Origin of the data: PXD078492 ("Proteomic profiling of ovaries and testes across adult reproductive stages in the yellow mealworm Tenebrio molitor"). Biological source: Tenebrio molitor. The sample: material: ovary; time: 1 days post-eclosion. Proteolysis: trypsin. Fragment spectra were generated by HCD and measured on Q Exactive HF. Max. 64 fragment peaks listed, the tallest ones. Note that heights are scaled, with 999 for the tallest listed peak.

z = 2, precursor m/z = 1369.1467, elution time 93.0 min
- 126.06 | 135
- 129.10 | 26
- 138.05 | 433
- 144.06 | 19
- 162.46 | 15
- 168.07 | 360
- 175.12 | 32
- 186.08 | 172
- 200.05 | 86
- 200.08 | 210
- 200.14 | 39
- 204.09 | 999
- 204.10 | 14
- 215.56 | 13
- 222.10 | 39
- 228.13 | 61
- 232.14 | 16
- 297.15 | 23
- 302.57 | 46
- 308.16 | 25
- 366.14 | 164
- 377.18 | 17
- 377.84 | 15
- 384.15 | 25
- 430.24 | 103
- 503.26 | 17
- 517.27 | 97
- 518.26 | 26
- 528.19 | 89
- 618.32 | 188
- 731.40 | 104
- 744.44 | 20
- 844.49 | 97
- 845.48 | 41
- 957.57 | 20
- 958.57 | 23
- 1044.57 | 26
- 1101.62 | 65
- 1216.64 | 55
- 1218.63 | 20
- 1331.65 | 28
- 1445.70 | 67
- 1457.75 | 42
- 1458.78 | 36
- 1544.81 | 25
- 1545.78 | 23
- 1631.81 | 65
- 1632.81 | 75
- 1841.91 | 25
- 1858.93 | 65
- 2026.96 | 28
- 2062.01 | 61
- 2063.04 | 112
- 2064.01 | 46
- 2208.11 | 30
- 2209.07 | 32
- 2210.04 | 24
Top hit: N(+876.32)ISVNDDGSILITSPTGR with an M+2 precursor
Confidence: 0.90
Mods: an N-glycan of composition HexNAc2Hex2Fuc1 on N1; Theoretical neutral mass: 2734.2655 Da; Share of listed intensity explained: 75%; Bonds covered: 13 of 17; Neutral mass: 2736.279 Da (M+2 peak)
What each peak is:
- 126.06 | 135 [unassigned]
- 129.10 | 26 [unassigned]
- 138.05 | 433 [HexNAc fragment]
- 144.06 | 19 [HexNAc fragment]
- 162.46 | 15 [unassigned]
- 168.07 | 360 [HexNAc-2H2O]
- 175.12 | 32 [y1]
- 186.08 | 172 [HexNAc-H2O]
- 200.05 | 86 [unassigned]
- 200.08 | 210 [unassigned]
- 200.14 | 39 [a2]
- 204.09 | 999 [HexNAc]
- 204.10 | 14 [unassigned]
- 215.56 | 13 [unassigned]
- 222.10 | 39 [unassigned]
- 228.13 | 61 [b2]
- 232.14 | 16 [y2]
- 297.15 | 23 [b3-H2O]
- 302.57 | 46 [unassigned]
- 308.16 | 25 [unassigned]
- 366.14 | 164 [HexHexNAc]
- 377.18 | 17 [unassigned]
- 377.84 | 15 [unassigned]
- 384.15 | 25 [unassigned]
- 430.24 | 103 [y4]
- 503.26 | 17 [unassigned]
- 517.27 | 97 [y5]
- 518.26 | 26 [unassigned]
- 528.19 | 89 [Hex2HexNAc]
- 618.32 | 188 [y6]
- 731.40 | 104 [y7]
- 744.44 | 20 [unassigned]
- 844.49 | 97 [y8]
- 845.48 | 41 [unassigned]
- 957.57 | 20 [y9]
- 958.57 | 23 [y9 isotope]
- 1044.57 | 26 [unassigned]
- 1101.62 | 65 [y11]
- 1216.64 | 55 [y12]
- 1218.63 | 20 [unassigned]
- 1331.65 | 28 [unassigned]
- 1445.70 | 67 [y14]
- 1457.75 | 42 [unassigned]
- 1458.78 | 36 [unassigned]
- 1544.81 | 25 [y15]
- 1545.78 | 23 [unassigned]
- 1631.81 | 65 [y16]
- 1632.81 | 75 [y16 isotope]
- 1841.91 | 25 [unassigned]
- 1858.93 | 65 [Y0]
- 2026.96 | 28 [unassigned]
- 2062.01 | 61 [Y1]
- 2063.04 | 112 [unassigned]
- 2064.01 | 46 [unassigned]
- 2208.11 | 30 [Y1+Fuc]
- 2209.07 | 32 [unassigned]
- 2210.04 | 24 [unassigned]